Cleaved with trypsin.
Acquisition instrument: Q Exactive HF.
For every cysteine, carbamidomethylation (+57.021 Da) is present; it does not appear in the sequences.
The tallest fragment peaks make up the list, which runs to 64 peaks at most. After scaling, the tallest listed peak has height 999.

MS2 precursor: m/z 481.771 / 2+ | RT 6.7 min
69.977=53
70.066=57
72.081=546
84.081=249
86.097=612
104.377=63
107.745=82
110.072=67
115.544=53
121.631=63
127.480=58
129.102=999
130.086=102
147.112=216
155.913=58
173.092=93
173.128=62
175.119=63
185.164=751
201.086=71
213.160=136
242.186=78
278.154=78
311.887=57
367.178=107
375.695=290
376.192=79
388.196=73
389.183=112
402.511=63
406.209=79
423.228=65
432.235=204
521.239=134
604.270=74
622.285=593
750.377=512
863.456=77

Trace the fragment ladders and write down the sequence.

The 2+ precursor at m/z 481.771 corresponds to a neutral mass of 961.527 Da.

Start at 19.018 (water plus a proton) and follow the y series from the C-terminus:
y1 147.112: +128.094 = K
y2 278.154: +131.042 = M
y3 406.209: +128.055 = Q
y4 521.239: +115.030 = D
y5 622.285: +101.046 = T
y6 750.377: +128.092 = K
y7 863.456: +113.079 = L/I
Gap between the last y ion and the whole peptide (MH+): 99.08 = V

The spectrum matches VLKTDQMK, whose calculated mass is 961.527 Da. The steps do not tell L from I, so the letters chosen there are not shown by the ladders.

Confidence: firm
Assignments: 72.081 -> immonium V; 84.081 -> immonium K-NH3; 86.097 -> immonium L/I; 129.102 -> y1-H2O; 130.086 -> y1-NH3; 147.112 -> y1; 185.164 -> a2; 213.160 -> b2; 242.186 -> int. LK; 278.154 -> y2; 367.178 -> y6-NH3 2+; 375.695 -> y6 2+; 389.183 -> y3-NH3; 406.209 -> y3; 423.228 -> y7-H2O 2+; 432.235 -> y7 2+; 521.239 -> y4; 604.270 -> y5-H2O; 622.285 -> y5; 750.377 -> y6; 863.456 -> y7